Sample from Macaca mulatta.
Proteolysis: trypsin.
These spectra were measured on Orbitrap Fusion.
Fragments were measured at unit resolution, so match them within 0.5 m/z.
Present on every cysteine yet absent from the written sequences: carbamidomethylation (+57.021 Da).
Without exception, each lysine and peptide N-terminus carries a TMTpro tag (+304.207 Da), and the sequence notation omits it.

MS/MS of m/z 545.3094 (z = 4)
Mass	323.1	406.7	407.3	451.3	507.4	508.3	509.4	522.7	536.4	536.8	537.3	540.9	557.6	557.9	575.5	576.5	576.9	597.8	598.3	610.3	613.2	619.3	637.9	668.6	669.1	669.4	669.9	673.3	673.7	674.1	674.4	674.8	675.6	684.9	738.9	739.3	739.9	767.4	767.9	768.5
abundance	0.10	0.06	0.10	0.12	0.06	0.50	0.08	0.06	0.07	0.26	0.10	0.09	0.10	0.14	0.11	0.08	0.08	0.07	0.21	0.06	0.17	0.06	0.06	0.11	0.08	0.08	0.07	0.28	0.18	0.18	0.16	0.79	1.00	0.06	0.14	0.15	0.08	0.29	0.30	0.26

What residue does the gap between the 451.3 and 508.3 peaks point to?
They sit 57.0 apart, and that matches glycine (G) (residue mass 57.0).

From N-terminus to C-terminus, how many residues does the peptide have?
Residue count: 14.

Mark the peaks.
- 674.8: b9 2+
- 508.3: y2
- 767.4: b11 2+
- 536.8: b7 2+
- 739.3: b10 2+
- 451.3: y1
- 540.9: p-H2O 4+
- 509.4: y2 M+1
- 619.3: y8 2+

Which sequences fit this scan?
RLPGVNMFEQGHGK, 0.99